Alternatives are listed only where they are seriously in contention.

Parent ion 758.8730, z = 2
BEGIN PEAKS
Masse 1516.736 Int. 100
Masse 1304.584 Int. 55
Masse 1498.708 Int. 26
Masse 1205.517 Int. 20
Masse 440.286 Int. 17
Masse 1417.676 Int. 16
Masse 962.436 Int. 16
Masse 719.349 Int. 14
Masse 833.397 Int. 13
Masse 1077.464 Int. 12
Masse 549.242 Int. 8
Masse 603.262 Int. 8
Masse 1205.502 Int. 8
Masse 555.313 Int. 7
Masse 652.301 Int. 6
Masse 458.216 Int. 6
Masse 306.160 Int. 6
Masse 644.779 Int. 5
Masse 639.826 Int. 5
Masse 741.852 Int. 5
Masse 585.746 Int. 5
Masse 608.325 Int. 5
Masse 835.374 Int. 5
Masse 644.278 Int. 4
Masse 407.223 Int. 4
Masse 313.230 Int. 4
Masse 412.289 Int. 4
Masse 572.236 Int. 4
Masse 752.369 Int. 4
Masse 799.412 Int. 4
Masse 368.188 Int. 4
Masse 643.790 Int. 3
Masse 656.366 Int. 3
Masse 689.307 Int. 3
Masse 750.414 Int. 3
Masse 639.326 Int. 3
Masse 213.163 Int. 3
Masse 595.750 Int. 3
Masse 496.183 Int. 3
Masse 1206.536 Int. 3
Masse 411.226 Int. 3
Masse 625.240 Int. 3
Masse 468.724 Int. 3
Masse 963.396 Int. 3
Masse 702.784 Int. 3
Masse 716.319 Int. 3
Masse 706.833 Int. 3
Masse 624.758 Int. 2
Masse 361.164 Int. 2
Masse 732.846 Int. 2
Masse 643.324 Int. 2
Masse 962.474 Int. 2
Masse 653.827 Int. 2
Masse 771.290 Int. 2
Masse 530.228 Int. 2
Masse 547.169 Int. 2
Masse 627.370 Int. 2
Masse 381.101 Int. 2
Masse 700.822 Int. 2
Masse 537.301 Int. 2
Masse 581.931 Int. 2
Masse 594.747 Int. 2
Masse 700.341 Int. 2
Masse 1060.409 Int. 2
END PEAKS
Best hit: VLVQDENGLNEMR, probability 99%
PTMs: none
Chemical formula: C62H105N19O23S
Error: -2.4 ppm
Intensity explained: 67%
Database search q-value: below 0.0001
Taxon: Saccharomyces cerevisiae
Observed mass: 1515.731 Da
Peak identities: 1516.74 parent | 1304.58 y11 | 1205.52 y10 | 440.29 b4 | 1417.68 y12 | 962.44 y8 | 719.35 y6 | 833.40 y7 | 1077.46 y9 | 549.24 y4 | 603.26 y10^2 | 555.31 b5 | 306.16 y2 | 644.78 y11-NH3^2 isotope | 644.28 y11-NH3^2 | 412.29 a4 | 643.79 y11-H2O^2 | 213.16 b2 | 530.23 y9-H2O^2 | 700.82 y12-NH3^2 | 537.30 b5-H2O | 594.75 y10-NH3^2 | 700.34 y12-H2O^2

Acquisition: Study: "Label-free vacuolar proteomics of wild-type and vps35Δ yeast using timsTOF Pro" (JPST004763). Sample species: Saccharomyces cerevisiae. Enzyme: trypsin. The mass spectrometer was timsTOF Pro.